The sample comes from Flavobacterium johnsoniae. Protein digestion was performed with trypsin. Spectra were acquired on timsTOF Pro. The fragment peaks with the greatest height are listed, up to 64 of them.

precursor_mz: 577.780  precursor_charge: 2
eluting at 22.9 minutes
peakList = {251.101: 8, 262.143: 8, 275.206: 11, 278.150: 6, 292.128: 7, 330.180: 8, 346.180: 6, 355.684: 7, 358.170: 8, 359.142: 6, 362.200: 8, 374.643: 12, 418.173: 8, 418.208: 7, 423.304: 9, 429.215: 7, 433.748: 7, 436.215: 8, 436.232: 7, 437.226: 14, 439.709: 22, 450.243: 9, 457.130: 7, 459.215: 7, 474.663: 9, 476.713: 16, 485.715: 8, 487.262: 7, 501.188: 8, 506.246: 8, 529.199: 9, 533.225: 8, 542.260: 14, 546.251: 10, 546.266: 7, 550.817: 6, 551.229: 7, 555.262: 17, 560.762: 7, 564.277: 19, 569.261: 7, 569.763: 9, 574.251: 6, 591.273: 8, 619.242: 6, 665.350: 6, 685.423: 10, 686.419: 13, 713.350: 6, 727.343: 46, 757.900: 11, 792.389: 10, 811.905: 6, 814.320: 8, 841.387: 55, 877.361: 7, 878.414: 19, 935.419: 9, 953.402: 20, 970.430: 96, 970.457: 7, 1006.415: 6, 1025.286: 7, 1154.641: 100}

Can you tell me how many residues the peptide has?
A total of 10 residues.

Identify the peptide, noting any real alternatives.
ALENYQTGMK
How sure: confident, 99%

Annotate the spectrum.
y2 (278.150), QTGM internal (418.173), y4-H2O (418.208), y4 (436.215), y8-H2O^2 (476.713), y8^2 (485.715), y9^2 (542.260), y5-H2O (546.266), y5 (564.277), p-NH3^2 (569.261), p-NH3^2 M+1 (569.763), b5-NH3 (574.251), b5 (591.273), y6 (727.343), y7 (841.387), y8-NH3 (953.402), y8 (970.430)

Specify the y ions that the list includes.
y2, y4, y5, y6, y7, y8 and y9.

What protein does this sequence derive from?
Helix-turn-helix domain-containing protein (SAMN05444388_101657, A0A1M5H1C5), residues 127 to 136; the same sequence is also encoded elsewhere (other genes: 1).